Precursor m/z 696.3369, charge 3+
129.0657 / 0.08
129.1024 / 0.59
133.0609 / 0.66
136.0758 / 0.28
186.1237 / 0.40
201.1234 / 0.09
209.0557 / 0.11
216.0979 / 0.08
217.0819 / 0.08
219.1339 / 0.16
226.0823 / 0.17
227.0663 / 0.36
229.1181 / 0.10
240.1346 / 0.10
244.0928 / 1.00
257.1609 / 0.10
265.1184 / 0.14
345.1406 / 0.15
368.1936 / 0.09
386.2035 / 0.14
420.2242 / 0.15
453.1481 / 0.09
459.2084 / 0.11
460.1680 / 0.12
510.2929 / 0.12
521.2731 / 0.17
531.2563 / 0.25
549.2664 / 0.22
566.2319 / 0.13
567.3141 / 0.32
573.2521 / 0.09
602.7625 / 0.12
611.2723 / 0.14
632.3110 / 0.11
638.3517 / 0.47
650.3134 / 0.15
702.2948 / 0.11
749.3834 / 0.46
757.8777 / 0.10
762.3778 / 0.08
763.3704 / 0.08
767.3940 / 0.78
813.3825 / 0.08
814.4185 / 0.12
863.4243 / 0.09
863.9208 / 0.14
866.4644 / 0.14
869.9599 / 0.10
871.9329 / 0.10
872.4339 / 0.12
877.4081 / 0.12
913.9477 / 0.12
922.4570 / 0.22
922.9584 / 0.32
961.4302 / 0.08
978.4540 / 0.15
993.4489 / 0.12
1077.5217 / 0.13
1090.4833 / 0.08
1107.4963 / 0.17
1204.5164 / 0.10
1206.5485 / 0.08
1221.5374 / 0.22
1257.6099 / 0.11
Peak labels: y2 at 219.1339, y4 at 510.2929, y5 at 567.3141, y6 at 638.3517, y7 at 767.3940, y8 at 866.4644, y11 at 1257.6099, y13^2+ at 757.8777, y14^2+ at 814.4185, y15^2+ at 871.9329, y16^2+ at 922.4570, b2 at 244.0928, b3 at 345.1406, b4 at 460.1680, b5 at 573.2521, b6 at 702.2948, b8 at 993.4489, b9 at 1107.4963, b10 at 1221.5374, b10^2+ at 611.2723, y2-H2O at 201.1234, y7-H2O at 749.3834, y10-NH3 at 1077.5217, y15-NH3^2+ at 863.4243, y16-NH3^2+ at 913.9477, b2-H2O at 226.0823, b2-NH3 at 227.0663, b10-NH3 at 1204.5164, b10-NH3^2+ at 602.7625, a2 at 216.0979, internal AG at 129.0657, internal GK at 186.1237, internal TD at 217.0819, internal DL at 229.1181, internal AGK at 257.1609, internal YT at 265.1184, internal EAGK at 386.2035, internal AGKY at 420.2242, internal TDLE at 459.2084, Imm-Y at 136.0758, y15-NH3^2+ iso1 at 863.9208, y15^2+ iso1 at 872.4339, y16^2+ iso1 at 922.9584
Shortlist:
1. DQTDLEKYNNVEAGKYTV (confidence 0.99)
Modified residues: none
Elemental formula: C90H139N23O34
Matched intensity: 71%
Bonds covered: 14 of 17
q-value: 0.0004
Species: Homo sapiens
Order not fixed by the main ion series: D1-Q2, K15-Y16, T17-V18

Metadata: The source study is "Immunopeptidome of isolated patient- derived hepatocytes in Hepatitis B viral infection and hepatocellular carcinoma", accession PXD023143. The sample material stems from Homo sapiens. Experimental condition: extract: HLA-I bound peptides (immunoprecipitation). Protease: none. The instrument in this experiment was Orbitrap Fusion Lumos; ions were fragmented by HCD.